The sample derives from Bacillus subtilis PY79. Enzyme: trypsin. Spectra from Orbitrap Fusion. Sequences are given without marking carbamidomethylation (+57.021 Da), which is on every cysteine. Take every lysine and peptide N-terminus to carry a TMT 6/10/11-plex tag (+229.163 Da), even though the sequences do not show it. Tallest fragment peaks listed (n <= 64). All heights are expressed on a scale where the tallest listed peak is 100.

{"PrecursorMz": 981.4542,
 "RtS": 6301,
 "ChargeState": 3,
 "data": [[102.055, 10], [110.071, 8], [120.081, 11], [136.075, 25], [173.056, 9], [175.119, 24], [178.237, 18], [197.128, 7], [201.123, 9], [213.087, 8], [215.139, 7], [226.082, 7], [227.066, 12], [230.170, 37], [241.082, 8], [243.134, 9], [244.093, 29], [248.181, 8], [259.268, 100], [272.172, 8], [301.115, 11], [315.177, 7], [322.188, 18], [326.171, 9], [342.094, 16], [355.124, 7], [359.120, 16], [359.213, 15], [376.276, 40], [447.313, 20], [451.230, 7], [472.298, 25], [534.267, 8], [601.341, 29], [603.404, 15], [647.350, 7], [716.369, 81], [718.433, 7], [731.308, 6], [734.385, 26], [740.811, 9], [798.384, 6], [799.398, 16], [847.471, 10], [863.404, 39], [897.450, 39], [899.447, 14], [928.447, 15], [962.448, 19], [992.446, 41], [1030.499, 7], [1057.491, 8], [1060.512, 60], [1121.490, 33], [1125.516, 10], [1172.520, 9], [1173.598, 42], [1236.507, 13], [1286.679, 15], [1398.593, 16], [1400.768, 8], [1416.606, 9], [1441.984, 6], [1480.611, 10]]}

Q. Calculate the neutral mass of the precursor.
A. M = (m/z − 1.00728) × 3 = 2941.341 Da.

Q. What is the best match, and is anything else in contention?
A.
- EIEDM[Oxidation]EEDQDLLLYYSLM[Oxidation]EFR (confidence 0.99)

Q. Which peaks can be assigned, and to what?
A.
175.12: y1
322.19: y2
451.23: y3
798.38: y6
359.21: b1
472.30: b2
601.34: b3
716.37: b4
863.40: b5
992.45: b6
1121.49: b7
1236.51: b8
534.27: y4-CH4SO
647.35: y5-CH4SO
734.39: y6-CH4SO
897.45: y7-CH4SO
1060.51: y8-CH4SO
1173.60: y9-CH4SO
1286.68: y10-CH4SO
928.45: b6-CH4SO
1057.49: b7-CH4SO
1172.52: b8-CH4SO
359.12: internal DQD
102.06: imm(E)
120.08: imm(F)
136.08: imm(Y)
230.17: tag ion